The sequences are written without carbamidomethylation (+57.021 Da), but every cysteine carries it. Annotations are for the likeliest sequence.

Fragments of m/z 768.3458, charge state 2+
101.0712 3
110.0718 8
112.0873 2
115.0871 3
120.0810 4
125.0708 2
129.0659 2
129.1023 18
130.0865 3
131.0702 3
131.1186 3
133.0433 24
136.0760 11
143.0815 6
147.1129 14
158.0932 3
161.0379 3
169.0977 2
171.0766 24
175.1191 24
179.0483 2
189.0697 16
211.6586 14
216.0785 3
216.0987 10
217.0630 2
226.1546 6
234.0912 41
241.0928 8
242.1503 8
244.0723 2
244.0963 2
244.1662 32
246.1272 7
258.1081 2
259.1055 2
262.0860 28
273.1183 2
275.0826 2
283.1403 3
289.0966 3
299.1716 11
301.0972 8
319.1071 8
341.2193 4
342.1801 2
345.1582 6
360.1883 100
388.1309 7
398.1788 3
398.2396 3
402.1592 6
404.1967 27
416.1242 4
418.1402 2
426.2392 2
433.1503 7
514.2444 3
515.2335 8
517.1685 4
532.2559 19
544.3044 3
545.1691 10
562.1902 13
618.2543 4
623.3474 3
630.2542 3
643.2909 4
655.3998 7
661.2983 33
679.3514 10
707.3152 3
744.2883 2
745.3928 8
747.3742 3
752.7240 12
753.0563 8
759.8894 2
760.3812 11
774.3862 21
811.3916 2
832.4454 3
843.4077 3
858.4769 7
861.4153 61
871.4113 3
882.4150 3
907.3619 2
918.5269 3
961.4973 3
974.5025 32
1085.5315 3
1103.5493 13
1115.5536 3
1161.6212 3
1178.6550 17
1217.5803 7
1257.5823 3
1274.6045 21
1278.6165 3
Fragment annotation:
y1: 147.1129
y2: 244.1662
y3: 404.1967
y4: 532.2559
y5: 661.2983
y6: 774.3862
y7: 861.4153
y8: 974.5025
y9: 1103.5493
y10: 1217.5803
y11: 1274.6045
b2: 262.0860
b3: 319.1071
b4: 433.1503
b5: 562.1902
y1-H2O: 129.1023
y1-NH3: 130.0865
y2-H2O: 226.1546
y4-H2O: 514.2444
y4-NH3: 515.2335
y5-H2O: 643.2909
y7-H2O: 843.4077
y9-H2O: 1085.5315
y11-NH3: 1257.5823
b2-H2O: 244.0723
b3-H2O: 301.0972
b4-NH3: 416.1242
b5-NH3: 545.1691
a1: 133.0433
a2: 234.0912
internal EQ: 258.1081
internal TGN: 273.1183
internal QC: 289.0966
internal TGNE: 402.1592
internal EQC: 418.1402
immonium Q: 101.0712
Potential peptides:
* CTGNELSIEQCPK - secure, 99%
Mods: only the fixed ones
Explained intensity: 52%
Neutral mass: 1534.677 Da

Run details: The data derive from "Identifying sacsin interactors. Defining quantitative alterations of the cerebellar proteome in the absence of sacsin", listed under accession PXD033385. The study covers Homo sapiens and Mus musculus. Sample conditions: strain: SH-SY5Y; material: SH-SY5Y cells differentiated into neurons; genotype: SACS knockout; treatment: anti-sacsin immunoprecipitation; extract: sacsin immunoprecipitation eluate; method: Q Exactive HF. Digestion enzyme: trypsin. Fragmentation by HCD.